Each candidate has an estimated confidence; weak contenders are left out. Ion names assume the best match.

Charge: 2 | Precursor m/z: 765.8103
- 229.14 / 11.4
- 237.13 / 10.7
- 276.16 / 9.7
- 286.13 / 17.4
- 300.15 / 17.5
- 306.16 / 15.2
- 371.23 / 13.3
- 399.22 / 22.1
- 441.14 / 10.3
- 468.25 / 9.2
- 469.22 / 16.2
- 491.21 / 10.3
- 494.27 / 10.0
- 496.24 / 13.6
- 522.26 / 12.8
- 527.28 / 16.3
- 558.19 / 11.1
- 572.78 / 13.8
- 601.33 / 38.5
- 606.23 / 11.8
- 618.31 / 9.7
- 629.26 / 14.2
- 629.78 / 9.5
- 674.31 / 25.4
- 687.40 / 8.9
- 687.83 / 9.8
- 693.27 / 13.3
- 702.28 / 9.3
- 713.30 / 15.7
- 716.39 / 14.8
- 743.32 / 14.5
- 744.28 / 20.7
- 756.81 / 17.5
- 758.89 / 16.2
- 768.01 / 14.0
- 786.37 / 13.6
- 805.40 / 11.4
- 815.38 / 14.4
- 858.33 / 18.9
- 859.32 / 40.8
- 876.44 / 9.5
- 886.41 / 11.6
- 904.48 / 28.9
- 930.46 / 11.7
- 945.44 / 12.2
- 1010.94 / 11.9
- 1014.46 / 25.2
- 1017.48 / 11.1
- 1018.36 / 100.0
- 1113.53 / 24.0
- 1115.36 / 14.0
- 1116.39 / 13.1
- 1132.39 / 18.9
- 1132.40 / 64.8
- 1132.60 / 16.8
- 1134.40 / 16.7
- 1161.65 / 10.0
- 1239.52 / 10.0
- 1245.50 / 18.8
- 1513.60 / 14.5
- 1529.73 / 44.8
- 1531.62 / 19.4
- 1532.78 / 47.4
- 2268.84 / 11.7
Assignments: no ion series assigned
Proposed peptides: no confident match

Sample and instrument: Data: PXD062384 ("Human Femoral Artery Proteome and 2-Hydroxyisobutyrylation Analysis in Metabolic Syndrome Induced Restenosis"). Biological source: Homo sapiens. Proteolysis was carried out with trypsin. These spectra were measured on timsTOF Pro. Note that fragments of known charge are reported as if singly charged.